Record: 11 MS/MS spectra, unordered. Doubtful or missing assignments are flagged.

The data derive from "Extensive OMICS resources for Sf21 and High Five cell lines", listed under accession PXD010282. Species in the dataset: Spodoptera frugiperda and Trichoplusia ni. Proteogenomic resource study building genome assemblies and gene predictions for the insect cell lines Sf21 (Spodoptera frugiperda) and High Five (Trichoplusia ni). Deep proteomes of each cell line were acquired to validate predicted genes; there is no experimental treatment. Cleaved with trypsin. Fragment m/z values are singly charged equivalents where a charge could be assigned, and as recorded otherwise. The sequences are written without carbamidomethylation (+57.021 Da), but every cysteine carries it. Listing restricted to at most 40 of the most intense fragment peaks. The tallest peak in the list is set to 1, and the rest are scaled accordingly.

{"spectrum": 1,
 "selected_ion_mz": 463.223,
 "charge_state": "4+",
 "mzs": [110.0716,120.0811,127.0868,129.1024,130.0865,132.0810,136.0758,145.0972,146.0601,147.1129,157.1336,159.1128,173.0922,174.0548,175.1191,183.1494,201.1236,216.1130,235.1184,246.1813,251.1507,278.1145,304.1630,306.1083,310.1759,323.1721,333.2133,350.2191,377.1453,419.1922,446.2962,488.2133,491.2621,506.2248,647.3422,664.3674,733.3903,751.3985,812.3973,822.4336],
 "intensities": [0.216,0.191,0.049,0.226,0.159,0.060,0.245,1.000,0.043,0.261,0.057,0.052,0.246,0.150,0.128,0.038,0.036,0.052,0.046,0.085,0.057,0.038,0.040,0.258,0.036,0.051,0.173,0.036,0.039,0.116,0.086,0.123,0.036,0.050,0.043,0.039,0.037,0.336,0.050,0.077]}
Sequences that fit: unidentified

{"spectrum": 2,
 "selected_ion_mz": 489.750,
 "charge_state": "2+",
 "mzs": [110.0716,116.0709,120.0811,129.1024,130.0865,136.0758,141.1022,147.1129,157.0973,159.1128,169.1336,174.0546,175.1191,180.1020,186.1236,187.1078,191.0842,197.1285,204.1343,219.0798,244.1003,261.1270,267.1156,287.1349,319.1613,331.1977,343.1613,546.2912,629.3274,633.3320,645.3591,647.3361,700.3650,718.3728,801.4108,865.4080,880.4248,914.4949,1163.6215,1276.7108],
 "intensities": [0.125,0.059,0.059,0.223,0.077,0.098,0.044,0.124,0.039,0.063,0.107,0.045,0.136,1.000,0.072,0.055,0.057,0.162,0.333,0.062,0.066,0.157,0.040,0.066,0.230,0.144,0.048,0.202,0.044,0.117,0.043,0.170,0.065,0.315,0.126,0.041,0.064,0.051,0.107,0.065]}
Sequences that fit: {"LM[Oxidation]ATGGIDGK": 0.99}
Assigned peaks:
204.1343	y2
718.3728	y8
319.1613	y3
129.1024	y1-H2O
546.2912	y6
647.3361	y7
197.1285	b2-CH4SO
261.1270	b2
801.4108	y9-CH4SO
147.1129	y1
130.0865	y1-NH3
186.1236	y2-H2O
287.1349	int(ATGG)
700.3650	y8-H2O
187.1078	y2-NH3
343.1613	int(GGID)
629.3274	y7-H2O
865.4080	y9

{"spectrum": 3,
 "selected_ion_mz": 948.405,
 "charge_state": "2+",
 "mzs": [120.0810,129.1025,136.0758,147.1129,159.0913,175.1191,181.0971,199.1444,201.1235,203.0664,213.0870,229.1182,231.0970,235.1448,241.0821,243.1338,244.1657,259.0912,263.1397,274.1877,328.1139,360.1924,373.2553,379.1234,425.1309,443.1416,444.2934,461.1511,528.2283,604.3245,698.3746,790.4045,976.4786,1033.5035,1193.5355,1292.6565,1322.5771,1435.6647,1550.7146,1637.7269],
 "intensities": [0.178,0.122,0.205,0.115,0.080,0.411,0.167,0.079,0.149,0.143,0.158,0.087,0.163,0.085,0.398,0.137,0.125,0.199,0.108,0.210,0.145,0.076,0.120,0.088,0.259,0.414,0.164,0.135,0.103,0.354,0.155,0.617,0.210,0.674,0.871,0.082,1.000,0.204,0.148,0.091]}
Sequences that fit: {"EESDIECGWWCAVVR": 0.99}
Assigned peaks:
1322.5771	y10
1193.5355	y9
1033.5035	y8
790.4045	y6
443.1416	b4-H2O
175.1191	y1
241.0821	b2-H2O
604.3245	y5
274.1877	y2
976.4786	y7
1435.6647	y11
259.0912	b2
444.2934	y4
231.0970	a2
201.1235	int(DI-CO)
328.1139	b3-H2O
203.0664	int(SD)
243.1338	int(IE)
461.1511	b4
373.2553	y3
1637.7269	y13
229.1182	int(DI)
159.0913	Imm-W
199.1444	int(VV)

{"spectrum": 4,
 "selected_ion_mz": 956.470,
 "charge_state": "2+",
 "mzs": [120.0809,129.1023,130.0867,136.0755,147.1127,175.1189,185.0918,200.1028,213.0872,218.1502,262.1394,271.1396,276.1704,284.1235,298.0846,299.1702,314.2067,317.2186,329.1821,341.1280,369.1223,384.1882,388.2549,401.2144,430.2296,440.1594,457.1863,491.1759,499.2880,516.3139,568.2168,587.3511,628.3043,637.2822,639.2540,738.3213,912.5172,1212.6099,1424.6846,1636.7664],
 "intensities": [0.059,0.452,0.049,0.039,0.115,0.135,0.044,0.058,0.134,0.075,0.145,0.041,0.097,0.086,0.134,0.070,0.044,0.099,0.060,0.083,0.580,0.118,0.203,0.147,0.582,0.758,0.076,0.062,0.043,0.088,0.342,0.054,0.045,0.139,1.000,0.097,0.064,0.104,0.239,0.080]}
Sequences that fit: {"FKPDPDGPTPTETVPADK": 0.90}
Assigned peaks:
430.2296	y4
129.1023	y1-H2O
1424.6846	y14
262.1394	y2
147.1127	y1
1212.6099	y12
276.1704	b2
284.1235	int(PAD)
1636.7664	y16
120.0809	Imm-F
130.0867	y1-NH3

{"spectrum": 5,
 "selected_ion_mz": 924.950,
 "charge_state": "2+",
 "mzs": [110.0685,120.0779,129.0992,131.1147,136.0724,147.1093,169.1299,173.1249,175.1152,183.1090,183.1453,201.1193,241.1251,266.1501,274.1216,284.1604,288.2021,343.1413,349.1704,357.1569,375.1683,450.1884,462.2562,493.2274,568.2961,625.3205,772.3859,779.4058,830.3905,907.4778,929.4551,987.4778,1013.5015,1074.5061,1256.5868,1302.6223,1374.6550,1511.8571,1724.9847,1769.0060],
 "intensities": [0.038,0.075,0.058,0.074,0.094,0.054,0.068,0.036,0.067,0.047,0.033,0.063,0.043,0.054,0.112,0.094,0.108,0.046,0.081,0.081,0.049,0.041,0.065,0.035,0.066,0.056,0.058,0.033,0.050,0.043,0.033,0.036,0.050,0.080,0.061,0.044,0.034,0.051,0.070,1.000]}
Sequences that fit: {"CGTIASAREQDALVSDR": 0.60, "NM[Oxidation]EAAERQKLEDEIR picked at isotope +1": 0.05}
Assigned peaks (top candidate):
1074.5061	b10

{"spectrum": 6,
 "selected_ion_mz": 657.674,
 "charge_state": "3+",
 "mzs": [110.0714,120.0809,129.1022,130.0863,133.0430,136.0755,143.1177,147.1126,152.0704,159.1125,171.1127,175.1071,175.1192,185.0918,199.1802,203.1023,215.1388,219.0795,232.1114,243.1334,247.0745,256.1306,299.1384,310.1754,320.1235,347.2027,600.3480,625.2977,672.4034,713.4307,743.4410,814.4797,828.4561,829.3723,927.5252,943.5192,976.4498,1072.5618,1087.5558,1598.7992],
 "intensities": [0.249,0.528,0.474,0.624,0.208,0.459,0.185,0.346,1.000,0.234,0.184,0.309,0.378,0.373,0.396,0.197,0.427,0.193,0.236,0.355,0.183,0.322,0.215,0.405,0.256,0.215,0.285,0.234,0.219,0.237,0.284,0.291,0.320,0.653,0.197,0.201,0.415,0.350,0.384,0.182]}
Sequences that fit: {"TTAVVNGEFKDIALSDYK": 0.60}
Assigned peaks:
130.0863	y1-NH3
120.0809	Imm-F
129.1022	y1-H2O
136.0755	Imm-Y
310.1754	y2
185.0918	b2-H2O
147.1126	y1
256.1306	b3-H2O
175.1071	a2
203.1023	b2
1598.7992	y14

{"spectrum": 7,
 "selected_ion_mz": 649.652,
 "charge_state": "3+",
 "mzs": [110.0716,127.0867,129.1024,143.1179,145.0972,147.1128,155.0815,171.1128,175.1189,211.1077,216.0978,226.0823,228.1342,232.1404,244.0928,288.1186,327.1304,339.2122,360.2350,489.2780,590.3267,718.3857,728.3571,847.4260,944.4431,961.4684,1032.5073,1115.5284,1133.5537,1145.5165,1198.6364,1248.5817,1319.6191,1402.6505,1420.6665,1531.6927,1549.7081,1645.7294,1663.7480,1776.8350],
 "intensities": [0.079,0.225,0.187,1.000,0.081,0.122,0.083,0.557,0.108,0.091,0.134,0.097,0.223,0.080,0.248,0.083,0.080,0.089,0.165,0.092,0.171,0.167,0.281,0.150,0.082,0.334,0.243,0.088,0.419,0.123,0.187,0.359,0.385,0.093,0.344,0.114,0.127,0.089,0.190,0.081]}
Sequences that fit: {"AVLNETADTANEQTEGRK": 0.99}
Assigned peaks:
143.1179	a2
171.1128	b2
1133.5537	y10
1319.6191	y12
1248.5817	y11
1420.6665	y13
961.4684	y8
244.0928	int(NE)
1032.5073	y9
228.1342	int(LN)
1663.7480	y15
129.1024	y1-H2O
590.3267	y5
718.3857	y6
360.2350	y3
847.4260	y7
216.0978	int(NE-CO)
1549.7081	y14
147.1128	y1
1531.6927	y14-H2O
226.0823	int(NE-H2O)
1402.6505	y13-H2O
489.2780	y4
1645.7294	y15-H2O
288.1186	int(TAD)
944.4431	y8-NH3
1776.8350	y16

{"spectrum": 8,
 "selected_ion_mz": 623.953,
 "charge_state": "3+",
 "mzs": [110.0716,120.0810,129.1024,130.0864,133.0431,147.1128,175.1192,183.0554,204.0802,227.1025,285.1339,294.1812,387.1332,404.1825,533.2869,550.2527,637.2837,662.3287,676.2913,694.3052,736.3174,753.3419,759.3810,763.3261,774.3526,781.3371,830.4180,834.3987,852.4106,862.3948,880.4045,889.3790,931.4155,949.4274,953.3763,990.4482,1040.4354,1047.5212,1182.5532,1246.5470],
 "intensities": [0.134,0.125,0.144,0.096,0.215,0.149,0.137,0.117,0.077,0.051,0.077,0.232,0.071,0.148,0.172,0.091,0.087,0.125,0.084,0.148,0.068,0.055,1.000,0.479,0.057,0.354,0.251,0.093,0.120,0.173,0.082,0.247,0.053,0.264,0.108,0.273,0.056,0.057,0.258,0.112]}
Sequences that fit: {"HFHQSGSVCAPECVVR": 0.99}
Assigned peaks:
759.3810	y6
763.3261	b7-H2O
781.3371	b7
990.4482	y8
830.4180	y7
133.0431	Imm-C(cam)
862.3948	b8-H2O
533.2869	y4
404.1825	b3-H2O
694.3052	b6
175.1192	y1
110.0716	Imm-H
120.0810	Imm-F
662.3287	y5
852.4106	a8
550.2527	b4
637.2837	b5
676.2913	b6-H2O
880.4045	b8
285.1339	b2
387.1332	int(PEC)
1040.4354	b9
753.3419	a7
227.1025	int(PE)

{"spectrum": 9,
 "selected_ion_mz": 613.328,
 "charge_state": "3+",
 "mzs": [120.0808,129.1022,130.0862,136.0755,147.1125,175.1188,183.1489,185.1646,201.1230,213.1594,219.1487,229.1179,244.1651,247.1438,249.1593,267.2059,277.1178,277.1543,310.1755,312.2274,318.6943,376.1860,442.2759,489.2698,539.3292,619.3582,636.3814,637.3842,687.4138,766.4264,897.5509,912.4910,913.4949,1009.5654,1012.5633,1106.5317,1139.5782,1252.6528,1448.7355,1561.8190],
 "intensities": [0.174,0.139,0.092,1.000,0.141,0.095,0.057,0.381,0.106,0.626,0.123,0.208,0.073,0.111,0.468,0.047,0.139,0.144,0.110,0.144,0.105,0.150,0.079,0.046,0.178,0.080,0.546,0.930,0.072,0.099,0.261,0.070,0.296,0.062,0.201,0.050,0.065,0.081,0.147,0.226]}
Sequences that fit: {"YLISVRPLLDDENYK": 0.90}
Assigned peaks:
136.0755	Imm-Y
249.1593	a2
1561.8190	y13
1448.7355	y12
277.1543	b2
147.1125	y1
129.1022	y1-H2O
310.1755	y2
130.0862	y1-NH3
1106.5317	y9

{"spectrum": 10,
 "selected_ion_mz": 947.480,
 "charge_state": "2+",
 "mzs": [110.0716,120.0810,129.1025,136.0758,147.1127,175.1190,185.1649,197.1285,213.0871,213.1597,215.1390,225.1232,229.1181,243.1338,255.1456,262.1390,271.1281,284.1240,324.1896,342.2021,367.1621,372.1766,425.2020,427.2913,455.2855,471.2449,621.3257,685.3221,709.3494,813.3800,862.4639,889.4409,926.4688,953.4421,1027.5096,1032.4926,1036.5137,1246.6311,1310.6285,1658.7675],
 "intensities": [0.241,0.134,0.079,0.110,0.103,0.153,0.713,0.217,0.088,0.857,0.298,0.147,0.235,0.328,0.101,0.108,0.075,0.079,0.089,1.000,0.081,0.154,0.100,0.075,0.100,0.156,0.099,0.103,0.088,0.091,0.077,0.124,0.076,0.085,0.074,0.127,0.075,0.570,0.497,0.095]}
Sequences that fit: {"IVEIEPDATLQM[Oxidation]IYDK": 0.99}
Assigned peaks:
342.2021	b3
213.1597	b2
185.1649	a2
1246.6311	y11-CH4SO
1310.6285	y11
243.1338	int(EI)
215.1390	int(TL)
229.1181	int(VE)
197.1285	int(TL-H2O)
471.2449	int(VEIE)
372.1766	int(EIE)
225.1232	int(EI-H2O)
136.0758	Imm-Y
262.1390	y2
147.1127	y1
685.3221	y5
425.2020	y3
455.2855	b4
621.3257	y5-CH4SO
813.3800	y6
324.1896	b3-H2O
213.0871	int(PD)
284.1240	int(PDA)
129.1025	y1-H2O
862.4639	y7-CH4SO
926.4688	y7
427.2913	a4
1027.5096	y8

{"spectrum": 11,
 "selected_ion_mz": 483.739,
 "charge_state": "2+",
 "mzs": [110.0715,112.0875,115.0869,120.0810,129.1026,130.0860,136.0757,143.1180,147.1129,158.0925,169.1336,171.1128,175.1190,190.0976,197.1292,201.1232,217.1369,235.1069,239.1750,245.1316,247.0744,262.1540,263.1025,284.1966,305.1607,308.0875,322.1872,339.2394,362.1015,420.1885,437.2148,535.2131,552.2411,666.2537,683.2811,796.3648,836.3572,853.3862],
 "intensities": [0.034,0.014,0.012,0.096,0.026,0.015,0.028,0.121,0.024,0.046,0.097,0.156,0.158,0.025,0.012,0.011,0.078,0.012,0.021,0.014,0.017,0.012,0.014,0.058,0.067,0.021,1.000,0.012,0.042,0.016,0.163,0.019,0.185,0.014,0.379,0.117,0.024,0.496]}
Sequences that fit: {"LGLMDDFR": 0.99}
Assigned peaks:
322.1872	y2
853.3862	y7
683.2811	y5
552.2411	y4
437.2148	y3
175.1190	y1
171.1128	b2
143.1180	a2
796.3648	y6
120.0810	Imm-F
217.1369	int(LM-CO)
305.1607	y2-NH3
284.1966	b3
158.0925	y1-NH3
362.1015	int(MDD)
836.3572	y7-NH3
535.2131	y4-NH3
247.0744	int(MD)
420.1885	y3-NH3
263.1025	int(DF)
112.0875	Imm-R-NH3
245.1316	int(LM)
666.2537	y5-NH3
235.1069	int(DF-CO)